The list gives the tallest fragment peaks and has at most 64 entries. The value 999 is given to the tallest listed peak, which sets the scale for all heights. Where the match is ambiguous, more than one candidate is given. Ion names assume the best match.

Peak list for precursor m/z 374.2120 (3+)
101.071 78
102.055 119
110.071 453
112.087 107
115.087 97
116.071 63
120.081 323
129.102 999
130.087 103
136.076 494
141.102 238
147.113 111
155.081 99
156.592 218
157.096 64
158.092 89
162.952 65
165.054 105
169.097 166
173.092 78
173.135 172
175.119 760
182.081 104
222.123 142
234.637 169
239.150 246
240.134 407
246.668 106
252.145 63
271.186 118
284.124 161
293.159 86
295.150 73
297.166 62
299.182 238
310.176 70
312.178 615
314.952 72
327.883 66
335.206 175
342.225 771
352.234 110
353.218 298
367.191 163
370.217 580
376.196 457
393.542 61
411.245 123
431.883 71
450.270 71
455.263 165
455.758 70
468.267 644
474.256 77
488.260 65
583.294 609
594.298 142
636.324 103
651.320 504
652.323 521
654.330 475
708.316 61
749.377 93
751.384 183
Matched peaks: a1 101.071; H immonium 110.071; R-NH3 immonium 112.087; b2-H2O(2+) 120.081; GV-CO internal 129.102; PA-CO internal 141.102; y2(2+) 156.592; GV internal 157.096; y1-NH3 158.092; PA internal 169.097; y1 175.119; y4(2+) 234.637; b2-H2O 239.150; b2-NH3 240.134; PAD internal 284.124; y2-NH3 295.150; y2 312.178; b3-H2O 352.234; b3-NH3 353.218; y7-H2O(2+) 367.191; y7(2+) 376.196; y3 411.245; b4-NH3 450.270; y4 468.267; y5 583.294; y6 654.330; y7 751.384
Suggested sequence: QKIPADGVHR
Conf.: 99%
Modifications: none | Matched intensity: 58% | Bonds covered: 7 of 9 | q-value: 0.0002 | Organism: Homo sapiens | Order not fixed by the main ion series: Q1-I3

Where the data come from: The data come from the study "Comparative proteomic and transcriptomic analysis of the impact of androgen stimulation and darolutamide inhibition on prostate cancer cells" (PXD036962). The sample was sourced from Homo sapiens. Experimental condition: strain: VCaP; material: prostate cancer cell line. Digestion: trypsin. Spectra from Q Exactive Plus, fragmentation method HCD.